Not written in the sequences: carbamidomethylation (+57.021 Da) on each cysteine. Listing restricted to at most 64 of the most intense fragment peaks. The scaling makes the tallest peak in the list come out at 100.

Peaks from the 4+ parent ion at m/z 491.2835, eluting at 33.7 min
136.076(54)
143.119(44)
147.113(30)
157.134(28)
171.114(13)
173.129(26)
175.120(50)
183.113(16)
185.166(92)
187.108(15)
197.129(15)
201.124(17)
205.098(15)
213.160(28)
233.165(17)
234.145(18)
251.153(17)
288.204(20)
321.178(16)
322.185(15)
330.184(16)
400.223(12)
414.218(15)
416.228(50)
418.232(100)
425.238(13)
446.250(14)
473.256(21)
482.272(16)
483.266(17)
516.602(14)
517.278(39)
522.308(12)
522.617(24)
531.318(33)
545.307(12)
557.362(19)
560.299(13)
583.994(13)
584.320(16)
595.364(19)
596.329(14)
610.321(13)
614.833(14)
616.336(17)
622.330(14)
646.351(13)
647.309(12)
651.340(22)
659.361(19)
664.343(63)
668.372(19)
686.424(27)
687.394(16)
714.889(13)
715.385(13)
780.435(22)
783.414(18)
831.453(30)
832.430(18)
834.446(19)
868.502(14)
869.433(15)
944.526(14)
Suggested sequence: LVALHTVHFIYHLPSSK
Estimated probability: 0.99
PTMs: none | Elemental formula: C94H144N24O22 | Theoretical neutral mass: 1961.0887 Da | Mass error: +8.2 ppm | Matched intensity: 53% | Bonds covered: 13 of 16 | Protein: N-acetyltransferase 8 (NAT8, Q9UHE5) | Measured neutral mass: 1961.105 Da
Peak annotations:
136.08	imm. Y
143.12	VA-CO internal
147.11	y1
171.11	VA internal
173.13	TV-CO internal
183.11	TV-H2O internal
185.17	a2
201.12	TV internal
213.16	b2
234.15	y2
251.15	LH internal
321.18	y3
400.22	y4-H2O
414.22	IYH internal
416.23	y7++
418.23	y4
522.62	y13+++
531.32	y5
560.30	y14+++
583.99	y15+++
614.83	y10++
651.34	y6-NH3
668.37	y6
714.89	y12++
715.39	y12++ M+1
783.41	y13++
831.45	y14-NH3++
944.53	y8

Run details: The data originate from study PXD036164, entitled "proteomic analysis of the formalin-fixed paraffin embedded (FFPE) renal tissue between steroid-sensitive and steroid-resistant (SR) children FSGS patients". Species sampled: Homo sapiens. FFPE sections deparaffinized (xylene, ethanol series), lysed/reduced/alkylated at 99°C, trypsin digested, C18 desalted; EASY-nLC 1200 C18 75 min gradient on Q Exactive HF-X, DDA, HCD. Sample details: material: kidney biopsy, formalin-fixed paraffin-embedded; clinical group: focal segmental glomerulosclerosis (children). The proteins were cleaved with trypsin. These are HCD spectra.